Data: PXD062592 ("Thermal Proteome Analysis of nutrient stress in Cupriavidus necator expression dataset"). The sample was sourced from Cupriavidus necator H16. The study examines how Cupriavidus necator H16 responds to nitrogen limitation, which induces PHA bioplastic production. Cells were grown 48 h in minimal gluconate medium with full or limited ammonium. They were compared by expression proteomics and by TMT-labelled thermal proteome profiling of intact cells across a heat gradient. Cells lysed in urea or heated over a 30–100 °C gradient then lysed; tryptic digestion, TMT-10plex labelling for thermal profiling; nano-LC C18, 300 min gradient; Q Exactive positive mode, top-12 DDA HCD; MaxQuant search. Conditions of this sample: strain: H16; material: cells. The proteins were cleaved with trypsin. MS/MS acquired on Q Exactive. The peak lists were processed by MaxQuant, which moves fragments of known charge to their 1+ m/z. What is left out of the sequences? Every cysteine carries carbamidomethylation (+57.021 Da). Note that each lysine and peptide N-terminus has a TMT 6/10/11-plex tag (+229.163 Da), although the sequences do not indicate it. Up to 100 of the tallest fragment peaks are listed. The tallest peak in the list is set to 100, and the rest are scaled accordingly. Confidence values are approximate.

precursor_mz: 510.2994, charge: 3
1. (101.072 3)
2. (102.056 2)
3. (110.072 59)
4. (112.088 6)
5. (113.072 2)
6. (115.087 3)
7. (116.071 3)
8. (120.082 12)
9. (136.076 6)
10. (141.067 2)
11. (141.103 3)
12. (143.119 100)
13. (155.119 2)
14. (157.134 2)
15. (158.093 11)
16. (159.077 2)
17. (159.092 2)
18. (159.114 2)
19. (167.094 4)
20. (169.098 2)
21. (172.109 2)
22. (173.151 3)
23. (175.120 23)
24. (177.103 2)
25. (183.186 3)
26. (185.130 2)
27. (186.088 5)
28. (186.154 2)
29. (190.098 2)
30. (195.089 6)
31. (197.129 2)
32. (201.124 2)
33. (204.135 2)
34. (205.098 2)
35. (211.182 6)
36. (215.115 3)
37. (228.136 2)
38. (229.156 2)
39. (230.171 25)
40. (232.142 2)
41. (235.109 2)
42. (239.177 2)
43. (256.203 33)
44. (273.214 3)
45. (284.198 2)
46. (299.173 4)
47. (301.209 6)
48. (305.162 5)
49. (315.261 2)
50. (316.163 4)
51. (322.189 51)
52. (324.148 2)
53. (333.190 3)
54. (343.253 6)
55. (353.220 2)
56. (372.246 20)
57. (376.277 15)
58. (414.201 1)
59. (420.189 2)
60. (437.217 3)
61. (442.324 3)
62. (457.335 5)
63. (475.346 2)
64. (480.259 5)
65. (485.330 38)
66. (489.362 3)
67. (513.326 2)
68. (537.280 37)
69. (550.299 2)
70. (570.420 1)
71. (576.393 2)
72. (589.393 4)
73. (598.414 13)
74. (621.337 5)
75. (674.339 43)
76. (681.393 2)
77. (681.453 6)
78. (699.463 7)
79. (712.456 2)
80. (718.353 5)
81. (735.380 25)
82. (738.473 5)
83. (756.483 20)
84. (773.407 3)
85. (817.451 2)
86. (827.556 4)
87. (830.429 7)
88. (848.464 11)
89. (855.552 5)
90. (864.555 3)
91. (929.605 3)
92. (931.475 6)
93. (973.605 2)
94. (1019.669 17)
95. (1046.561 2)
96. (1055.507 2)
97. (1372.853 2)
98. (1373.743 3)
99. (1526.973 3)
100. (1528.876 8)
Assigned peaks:
110.072,imm. H
112.088,imm. R-NH3
120.082,imm. F
141.067,int(TG-H2O)
157.134,int(AL-CO)
158.093,y(1)-NH3
159.077,int(TG)
167.094,int(HG-CO)
175.120,y(1)
177.103,int(GF-CO)
185.130,int(AL)
195.089,int(HG)
205.098,int(GF)
215.115,y(2)-NH3
230.171,cleaved tag
232.142,y(2)
273.214,a(1)
301.209,b(1)
316.163,y(3)-NH3
333.190,y(3)
372.246,b(2)
457.335,a(3)
480.259,y(4)
485.330,b(3)
537.280,y(5)
570.420,a(4)
598.414,b(4)
674.339,y(6)
681.453,b(5)-H2O
699.463,b(5)
738.473,b(6)-H2O
756.483,b(6)
773.407,y(7)
827.556,a(7)
830.429,y(8)
855.552,b(7)
931.475,y(9)
1528.876,precursor
Best candidate: AALITGVHGFTGR
Conf.: 99%
Modifications: only the fixed ones
Elemental formula: C66[13C]4H114N19[15N]O18
Precursor mass error: +2.6 ppm
Matched intensity: 51%
Bonds covered: 12 of 12
Taxon: Cupriavidus necator
Measured neutral mass: 1527.876 Da